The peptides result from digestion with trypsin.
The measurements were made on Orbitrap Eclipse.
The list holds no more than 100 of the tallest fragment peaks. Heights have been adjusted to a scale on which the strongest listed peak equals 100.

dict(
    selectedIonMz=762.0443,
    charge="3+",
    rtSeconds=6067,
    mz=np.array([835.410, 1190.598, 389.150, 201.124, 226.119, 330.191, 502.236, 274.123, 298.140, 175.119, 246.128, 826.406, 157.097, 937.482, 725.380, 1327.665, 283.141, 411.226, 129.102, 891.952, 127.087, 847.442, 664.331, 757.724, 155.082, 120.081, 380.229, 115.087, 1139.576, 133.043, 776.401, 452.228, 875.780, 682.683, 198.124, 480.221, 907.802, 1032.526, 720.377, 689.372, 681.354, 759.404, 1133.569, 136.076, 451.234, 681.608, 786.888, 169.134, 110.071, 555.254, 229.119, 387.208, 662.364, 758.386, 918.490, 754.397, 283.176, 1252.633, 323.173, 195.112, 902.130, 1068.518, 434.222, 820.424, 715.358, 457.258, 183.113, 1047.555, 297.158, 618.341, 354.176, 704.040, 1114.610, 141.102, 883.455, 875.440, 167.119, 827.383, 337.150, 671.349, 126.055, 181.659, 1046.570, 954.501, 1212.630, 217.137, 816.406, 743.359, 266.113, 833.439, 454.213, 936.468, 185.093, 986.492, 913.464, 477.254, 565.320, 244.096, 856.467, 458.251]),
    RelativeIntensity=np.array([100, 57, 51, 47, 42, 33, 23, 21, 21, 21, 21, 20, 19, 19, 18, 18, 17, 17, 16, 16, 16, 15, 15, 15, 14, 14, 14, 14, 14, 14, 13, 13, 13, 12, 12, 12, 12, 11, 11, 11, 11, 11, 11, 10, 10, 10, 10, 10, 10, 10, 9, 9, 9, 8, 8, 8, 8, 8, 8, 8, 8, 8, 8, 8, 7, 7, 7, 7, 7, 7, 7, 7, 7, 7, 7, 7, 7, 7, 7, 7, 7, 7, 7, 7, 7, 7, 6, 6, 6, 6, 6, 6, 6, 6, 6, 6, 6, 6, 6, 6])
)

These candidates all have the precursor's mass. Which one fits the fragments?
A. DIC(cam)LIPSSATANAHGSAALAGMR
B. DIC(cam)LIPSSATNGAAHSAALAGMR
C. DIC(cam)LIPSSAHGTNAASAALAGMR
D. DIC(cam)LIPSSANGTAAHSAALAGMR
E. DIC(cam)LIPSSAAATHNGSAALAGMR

Option C. Count of matched b and y ions: 15 for A, 15 for B, 19 for C, 15 for D and 15 for E.

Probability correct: 99%
Marked peaks:
110.071	Imm-H
133.043	Imm-C(cam)
175.119	y1
201.124	a2
229.119	b2
387.208	int. IC(cam)L
389.150	b3
434.222	y4
451.234	y10-NH3++
480.221	int. PSSAH
502.236	b4
618.341	y6
664.331	y14++
689.372	y7
743.359	y16++
758.386	y8-H2O
776.401	y8
786.888	y17++
826.406	y18-H2O++
835.410	y18++
847.442	y9
891.952	y19++
918.490	y10
1032.526	y11
1133.569	y12
1190.598	y13
1327.665	y14